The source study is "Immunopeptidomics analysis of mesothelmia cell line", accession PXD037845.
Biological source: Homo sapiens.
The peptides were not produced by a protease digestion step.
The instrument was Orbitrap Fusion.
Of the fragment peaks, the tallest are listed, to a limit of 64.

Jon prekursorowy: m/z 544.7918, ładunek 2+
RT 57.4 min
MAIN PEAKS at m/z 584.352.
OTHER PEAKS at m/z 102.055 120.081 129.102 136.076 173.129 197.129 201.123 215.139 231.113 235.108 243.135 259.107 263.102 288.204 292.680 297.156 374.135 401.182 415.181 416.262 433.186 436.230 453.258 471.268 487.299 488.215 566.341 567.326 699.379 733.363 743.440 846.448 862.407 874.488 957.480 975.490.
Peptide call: LEFDPAQRI
Estimated confidence: firm
Error: +2.6 ppm
Cleavages seen: 8 of 8
Species: Homo sapiens
Observed mass: 1087.569 Da
Fragment annotation: 584.352 y5; 215.139 a2; 846.448 y7; 243.135 b2; 699.379 y6; 120.081 immonium F; 975.490 y8; 292.680 y5++; 567.326 y5-NH3; 487.299 y4; 453.258 int. PAQR; 416.262 y3; 102.055 immonium E; 957.480 b8; 297.156 int. PAQ; 288.204 y2; 263.102 int. FD; 235.108 int. FD-CO